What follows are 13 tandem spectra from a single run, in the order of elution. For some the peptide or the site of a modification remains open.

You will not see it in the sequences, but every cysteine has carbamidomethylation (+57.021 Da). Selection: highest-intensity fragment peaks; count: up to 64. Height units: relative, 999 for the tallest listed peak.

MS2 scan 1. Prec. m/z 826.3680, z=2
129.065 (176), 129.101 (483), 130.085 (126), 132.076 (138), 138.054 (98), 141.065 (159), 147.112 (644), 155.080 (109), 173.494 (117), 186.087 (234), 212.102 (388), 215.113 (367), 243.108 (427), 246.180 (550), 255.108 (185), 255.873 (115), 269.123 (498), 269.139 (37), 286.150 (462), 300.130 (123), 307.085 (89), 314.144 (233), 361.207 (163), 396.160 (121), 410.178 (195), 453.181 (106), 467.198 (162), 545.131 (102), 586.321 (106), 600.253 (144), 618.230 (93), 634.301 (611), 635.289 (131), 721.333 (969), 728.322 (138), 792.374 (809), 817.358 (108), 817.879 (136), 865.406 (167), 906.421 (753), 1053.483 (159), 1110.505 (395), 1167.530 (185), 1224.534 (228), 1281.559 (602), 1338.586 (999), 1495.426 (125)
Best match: KEENETETSPSASDK
Match probability: 60%
Could also be: none
Fragment annotation: {"792.37": "y8+", "147.11": "y1+", "129.10": "y1-H2O+", "130.09": "y1-NH3+", "817.36": "precursor-H2O++"}

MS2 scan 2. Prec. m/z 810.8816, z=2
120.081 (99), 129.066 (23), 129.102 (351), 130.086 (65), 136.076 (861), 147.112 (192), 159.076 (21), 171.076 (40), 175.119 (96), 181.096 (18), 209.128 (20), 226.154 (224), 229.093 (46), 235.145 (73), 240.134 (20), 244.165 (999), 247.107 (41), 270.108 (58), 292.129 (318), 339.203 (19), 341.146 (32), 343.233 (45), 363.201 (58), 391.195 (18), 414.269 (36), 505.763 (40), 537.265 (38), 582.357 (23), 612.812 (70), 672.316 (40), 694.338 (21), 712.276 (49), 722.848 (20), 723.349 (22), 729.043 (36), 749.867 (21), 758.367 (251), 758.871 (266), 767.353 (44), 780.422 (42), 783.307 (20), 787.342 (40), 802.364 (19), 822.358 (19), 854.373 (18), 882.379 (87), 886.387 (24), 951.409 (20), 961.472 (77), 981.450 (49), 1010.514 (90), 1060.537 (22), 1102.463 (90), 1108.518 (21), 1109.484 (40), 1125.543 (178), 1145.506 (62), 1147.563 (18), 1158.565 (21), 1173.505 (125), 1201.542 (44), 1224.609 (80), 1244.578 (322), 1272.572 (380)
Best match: unknown

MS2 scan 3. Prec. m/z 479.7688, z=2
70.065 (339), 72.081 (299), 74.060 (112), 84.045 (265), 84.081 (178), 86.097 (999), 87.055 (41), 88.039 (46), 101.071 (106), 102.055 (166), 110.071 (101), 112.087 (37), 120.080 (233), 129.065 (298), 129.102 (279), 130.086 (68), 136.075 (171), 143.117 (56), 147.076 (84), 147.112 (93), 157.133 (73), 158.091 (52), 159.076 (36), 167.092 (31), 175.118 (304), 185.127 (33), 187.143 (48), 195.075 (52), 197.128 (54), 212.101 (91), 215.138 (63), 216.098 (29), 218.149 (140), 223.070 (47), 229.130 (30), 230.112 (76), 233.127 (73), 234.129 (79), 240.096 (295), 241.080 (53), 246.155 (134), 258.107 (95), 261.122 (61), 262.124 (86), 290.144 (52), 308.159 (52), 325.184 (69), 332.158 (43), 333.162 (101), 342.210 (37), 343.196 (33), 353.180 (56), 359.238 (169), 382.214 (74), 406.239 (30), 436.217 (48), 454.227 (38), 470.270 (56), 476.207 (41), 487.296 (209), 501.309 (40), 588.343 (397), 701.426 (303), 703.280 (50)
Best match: EQLTQLAR
Match probability: 99%
Could also be: none
Modified residues: none
Error: -1.4 ppm
Share of listed intensity explained: 55%
Backbone bonds with an ion: 6 of 7
Fragment annotation: {"86.10": "immonium L/I", "588.34": "y5+", "175.12": "y1+", "701.43": "y6+", "240.10": "b2-H2O+", "84.05": "immonium E-H2O", "487.30": "y4+", "359.24": "y3+", "102.06": "a1+", "246.16": "y2+", "74.06": "immonium T", "101.07": "immonium Q", "258.11": "b2+", "230.11": "a2+", "157.13": "internal LA-CO", "215.14": "internal LT", "470.27": "y4-NH3+", "353.18": "b3-H2O+", "197.13": "internal LT-H2O", "241.08": "b2-NH3+", "158.09": "y1-NH3+", "187.14": "internal LT-CO", "454.23": "b4-H2O+", "342.21": "y3-NH3+", "112.09": "immonium R-NH3", "185.13": "internal LA", "343.20": "a3+", "406.24": "y7-H2O++", "229.13": "y2-NH3+"}

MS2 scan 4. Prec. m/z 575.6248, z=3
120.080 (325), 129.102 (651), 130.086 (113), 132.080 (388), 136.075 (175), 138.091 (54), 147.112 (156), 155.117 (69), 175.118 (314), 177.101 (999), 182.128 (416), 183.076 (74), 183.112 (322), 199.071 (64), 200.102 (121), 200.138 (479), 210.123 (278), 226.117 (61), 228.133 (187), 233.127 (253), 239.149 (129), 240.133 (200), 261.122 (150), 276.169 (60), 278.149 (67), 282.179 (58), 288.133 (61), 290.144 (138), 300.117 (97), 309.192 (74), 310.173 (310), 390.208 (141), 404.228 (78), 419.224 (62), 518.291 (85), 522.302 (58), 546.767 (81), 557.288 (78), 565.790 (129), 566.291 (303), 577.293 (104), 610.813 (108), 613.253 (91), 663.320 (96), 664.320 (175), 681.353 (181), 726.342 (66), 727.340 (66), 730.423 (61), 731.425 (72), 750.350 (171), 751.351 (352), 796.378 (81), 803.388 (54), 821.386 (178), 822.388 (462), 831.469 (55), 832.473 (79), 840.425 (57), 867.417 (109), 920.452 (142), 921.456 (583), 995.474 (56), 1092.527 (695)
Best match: unidentified
A peptide near this m/z would explain some peaks: QVVASSWGTGR (2+), giving y1+ 175.12, b2+ 228.13, y4+ 390.21, y6+ 663.32, y7+ 750.35, y8+ 821.39, y9+ 920.45

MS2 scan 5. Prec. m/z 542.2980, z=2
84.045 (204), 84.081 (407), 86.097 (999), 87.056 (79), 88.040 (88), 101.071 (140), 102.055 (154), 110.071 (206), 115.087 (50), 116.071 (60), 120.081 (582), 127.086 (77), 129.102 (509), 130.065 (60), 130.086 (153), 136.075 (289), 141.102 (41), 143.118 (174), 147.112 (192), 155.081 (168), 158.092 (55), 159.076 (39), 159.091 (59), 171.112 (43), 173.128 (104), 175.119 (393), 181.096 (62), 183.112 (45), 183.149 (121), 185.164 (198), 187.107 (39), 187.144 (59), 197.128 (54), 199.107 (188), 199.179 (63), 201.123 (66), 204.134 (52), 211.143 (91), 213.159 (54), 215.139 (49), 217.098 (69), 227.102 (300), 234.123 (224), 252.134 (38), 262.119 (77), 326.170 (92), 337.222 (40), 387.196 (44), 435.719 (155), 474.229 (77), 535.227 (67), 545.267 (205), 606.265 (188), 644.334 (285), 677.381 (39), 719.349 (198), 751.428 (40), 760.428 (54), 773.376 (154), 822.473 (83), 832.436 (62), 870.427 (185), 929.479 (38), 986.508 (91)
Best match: unknown

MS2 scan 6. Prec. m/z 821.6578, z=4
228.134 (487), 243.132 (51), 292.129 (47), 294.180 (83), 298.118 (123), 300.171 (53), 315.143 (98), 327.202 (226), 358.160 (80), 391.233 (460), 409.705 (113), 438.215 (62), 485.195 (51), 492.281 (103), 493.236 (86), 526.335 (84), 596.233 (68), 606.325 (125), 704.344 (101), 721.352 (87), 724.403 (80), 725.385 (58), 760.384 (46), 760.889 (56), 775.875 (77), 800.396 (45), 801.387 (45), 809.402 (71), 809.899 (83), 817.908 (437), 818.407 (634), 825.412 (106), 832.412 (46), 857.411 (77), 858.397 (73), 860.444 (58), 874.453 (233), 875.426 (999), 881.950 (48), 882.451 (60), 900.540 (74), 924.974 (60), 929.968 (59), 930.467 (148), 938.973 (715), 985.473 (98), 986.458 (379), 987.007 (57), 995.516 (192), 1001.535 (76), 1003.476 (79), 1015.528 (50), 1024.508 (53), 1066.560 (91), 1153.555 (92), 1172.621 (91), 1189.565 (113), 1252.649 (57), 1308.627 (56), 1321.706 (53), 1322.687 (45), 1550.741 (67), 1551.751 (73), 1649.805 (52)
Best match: none found

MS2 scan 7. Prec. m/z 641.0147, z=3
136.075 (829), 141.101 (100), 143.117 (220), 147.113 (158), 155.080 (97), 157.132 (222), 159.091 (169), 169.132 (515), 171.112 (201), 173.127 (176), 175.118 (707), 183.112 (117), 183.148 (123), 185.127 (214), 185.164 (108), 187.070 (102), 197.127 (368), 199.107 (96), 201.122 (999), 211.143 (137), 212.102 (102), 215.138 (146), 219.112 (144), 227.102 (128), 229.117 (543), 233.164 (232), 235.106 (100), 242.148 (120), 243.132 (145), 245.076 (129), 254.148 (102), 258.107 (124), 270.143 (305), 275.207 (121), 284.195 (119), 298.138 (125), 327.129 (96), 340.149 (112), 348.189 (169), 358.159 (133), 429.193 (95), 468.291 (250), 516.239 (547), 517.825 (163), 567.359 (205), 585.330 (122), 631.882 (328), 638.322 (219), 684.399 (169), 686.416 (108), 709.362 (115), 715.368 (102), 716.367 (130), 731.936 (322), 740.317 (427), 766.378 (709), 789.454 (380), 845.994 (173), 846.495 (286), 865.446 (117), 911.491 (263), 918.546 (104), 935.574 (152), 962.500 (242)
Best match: not identified

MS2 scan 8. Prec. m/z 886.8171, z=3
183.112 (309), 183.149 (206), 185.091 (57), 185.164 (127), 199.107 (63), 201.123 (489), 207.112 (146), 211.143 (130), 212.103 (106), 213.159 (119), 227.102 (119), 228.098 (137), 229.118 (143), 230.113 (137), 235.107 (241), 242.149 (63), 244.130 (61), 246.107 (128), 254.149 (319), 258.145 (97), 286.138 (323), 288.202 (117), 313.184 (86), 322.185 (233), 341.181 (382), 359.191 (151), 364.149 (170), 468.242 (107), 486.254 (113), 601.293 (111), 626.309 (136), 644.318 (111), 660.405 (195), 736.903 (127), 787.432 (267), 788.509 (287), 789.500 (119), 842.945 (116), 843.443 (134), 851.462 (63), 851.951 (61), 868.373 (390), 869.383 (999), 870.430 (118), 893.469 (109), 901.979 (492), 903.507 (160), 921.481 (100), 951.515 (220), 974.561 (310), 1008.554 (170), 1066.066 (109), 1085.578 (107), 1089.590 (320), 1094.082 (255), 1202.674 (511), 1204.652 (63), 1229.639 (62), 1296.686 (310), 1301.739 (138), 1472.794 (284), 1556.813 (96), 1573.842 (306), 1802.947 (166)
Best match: unidentified

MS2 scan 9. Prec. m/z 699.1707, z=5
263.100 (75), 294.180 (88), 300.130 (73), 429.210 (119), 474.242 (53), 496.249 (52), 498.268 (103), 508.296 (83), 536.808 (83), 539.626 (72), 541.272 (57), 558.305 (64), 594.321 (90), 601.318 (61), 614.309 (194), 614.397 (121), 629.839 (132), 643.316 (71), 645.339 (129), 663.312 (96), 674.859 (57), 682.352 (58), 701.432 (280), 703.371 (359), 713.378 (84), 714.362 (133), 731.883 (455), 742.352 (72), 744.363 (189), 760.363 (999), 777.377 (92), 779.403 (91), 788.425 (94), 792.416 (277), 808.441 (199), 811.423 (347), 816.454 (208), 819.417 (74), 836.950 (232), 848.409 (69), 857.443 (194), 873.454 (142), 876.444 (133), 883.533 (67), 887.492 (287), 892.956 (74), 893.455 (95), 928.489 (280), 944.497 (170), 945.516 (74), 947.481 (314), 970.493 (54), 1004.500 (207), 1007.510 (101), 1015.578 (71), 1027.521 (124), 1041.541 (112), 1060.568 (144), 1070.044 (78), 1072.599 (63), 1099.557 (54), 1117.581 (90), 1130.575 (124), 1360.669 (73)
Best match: no peptide assigned

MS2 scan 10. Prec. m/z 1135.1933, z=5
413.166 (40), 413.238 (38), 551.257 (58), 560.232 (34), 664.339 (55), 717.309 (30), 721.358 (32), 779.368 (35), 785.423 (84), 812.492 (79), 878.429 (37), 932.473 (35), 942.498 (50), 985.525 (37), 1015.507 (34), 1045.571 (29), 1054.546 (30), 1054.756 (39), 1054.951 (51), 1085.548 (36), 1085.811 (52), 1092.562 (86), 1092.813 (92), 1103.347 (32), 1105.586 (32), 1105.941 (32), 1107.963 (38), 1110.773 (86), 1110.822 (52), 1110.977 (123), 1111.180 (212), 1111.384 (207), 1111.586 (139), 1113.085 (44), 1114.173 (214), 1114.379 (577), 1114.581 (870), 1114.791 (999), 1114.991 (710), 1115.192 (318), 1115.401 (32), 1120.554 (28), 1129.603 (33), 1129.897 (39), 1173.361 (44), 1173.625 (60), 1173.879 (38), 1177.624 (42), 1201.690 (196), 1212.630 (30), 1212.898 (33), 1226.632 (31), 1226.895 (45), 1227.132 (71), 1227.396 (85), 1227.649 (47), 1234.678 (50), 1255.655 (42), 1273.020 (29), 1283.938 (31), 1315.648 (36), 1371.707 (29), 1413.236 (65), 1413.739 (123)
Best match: unidentified

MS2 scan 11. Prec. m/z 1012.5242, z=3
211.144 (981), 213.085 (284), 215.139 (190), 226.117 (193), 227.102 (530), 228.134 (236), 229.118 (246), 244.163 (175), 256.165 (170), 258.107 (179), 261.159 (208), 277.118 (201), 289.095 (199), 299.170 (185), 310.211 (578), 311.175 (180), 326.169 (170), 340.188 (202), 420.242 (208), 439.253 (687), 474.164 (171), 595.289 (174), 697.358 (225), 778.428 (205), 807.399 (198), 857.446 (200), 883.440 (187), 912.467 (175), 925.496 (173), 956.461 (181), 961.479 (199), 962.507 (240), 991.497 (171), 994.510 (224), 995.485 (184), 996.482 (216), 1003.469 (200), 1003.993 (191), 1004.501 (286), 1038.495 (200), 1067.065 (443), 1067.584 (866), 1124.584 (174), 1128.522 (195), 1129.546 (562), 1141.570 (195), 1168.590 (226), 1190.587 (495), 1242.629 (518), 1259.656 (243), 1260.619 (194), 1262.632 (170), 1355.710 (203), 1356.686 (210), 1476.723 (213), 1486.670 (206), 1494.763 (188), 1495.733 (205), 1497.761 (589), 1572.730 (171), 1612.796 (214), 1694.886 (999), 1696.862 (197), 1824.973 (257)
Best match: none found

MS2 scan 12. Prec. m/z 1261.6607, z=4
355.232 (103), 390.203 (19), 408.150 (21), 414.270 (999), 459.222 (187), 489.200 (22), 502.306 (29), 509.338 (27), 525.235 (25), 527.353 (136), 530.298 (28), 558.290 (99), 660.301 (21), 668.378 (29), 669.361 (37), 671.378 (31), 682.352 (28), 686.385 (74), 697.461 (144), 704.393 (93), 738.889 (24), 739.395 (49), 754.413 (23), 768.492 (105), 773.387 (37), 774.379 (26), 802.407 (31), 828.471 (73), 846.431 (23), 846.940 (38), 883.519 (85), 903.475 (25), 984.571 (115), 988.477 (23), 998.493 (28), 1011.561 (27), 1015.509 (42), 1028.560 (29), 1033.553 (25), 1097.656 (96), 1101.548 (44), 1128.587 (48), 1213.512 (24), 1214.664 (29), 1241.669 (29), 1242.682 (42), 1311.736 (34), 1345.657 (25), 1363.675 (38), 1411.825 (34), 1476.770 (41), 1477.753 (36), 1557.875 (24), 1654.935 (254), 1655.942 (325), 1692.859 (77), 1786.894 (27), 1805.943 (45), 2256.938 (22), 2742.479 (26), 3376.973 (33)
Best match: unidentified

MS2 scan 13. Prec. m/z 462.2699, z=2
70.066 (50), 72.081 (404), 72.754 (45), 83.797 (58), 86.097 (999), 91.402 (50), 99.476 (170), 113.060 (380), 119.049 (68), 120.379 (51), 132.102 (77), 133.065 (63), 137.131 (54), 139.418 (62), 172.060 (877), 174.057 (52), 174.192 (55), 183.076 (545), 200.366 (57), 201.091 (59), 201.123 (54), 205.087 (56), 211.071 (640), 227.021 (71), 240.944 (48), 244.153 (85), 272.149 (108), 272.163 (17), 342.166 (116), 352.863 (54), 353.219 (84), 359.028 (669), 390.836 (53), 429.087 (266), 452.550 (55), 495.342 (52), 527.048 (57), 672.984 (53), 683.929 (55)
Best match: unassigned

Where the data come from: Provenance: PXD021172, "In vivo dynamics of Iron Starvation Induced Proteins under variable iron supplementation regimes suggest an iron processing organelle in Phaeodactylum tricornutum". The origin of the sample is Phaeodactylum tricornutum. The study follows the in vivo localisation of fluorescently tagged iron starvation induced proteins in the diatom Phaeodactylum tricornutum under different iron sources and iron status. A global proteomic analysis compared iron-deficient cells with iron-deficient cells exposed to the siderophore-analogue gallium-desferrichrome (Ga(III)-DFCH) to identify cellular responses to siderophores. Cells grown in Mf medium, then 3 days iron-deficient ± 1 µM Ga(III)-DFCH; sonication with digitonin, acetone precipitation, trypsin digestion, ZipTip desalting; nanoLC C18 50 cm, 2 h gradient, Q Exactive Plus, HCD Top20 DDA. The sample: material: cells. The peptides come from proteins digested with trypsin. Instrument | Q Exactive Plus.